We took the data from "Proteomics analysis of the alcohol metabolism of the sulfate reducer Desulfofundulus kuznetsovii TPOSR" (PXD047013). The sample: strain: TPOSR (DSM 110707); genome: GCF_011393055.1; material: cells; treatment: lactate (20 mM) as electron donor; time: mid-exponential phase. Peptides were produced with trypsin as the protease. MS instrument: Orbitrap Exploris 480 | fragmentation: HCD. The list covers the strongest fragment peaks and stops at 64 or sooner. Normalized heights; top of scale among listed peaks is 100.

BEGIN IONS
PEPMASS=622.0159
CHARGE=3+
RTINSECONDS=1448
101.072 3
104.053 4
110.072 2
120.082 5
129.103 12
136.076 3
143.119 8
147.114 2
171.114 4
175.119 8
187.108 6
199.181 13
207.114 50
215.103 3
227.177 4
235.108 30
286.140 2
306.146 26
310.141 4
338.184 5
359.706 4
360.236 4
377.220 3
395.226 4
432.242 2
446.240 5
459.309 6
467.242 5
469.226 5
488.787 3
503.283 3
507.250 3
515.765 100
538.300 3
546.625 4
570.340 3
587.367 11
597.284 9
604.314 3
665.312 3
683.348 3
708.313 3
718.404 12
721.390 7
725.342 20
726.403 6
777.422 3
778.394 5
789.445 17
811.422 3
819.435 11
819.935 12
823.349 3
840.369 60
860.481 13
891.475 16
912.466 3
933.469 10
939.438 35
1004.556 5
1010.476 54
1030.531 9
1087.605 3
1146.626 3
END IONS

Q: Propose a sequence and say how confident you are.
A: LIGEHNINIAAMQVGRK
Match confidence: confident, 99%

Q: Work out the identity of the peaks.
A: 147.114 y1 | 360.236 y3 | 459.309 y4 | 587.367 y5 | 718.404 y6 | 359.706 y6^2 | 789.445 y7 | 395.226 y7^2 | 860.481 y8 | 1087.605 y10 | 726.403 y13^2 | 819.435 y15^2 | 546.625 y15^3 | 227.177 b2 | 777.422 b7 | 891.475 b8 | 446.240 b8^2 | 1004.556 b9 | 538.300 b10^2 | 1146.626 b11 | 129.103 y1-H2O | 570.340 y5-NH3 | 199.181 a2 | 101.072 imm(Q) | 104.053 imm(M) | 110.072 imm(H) | 819.935 y15^2 13C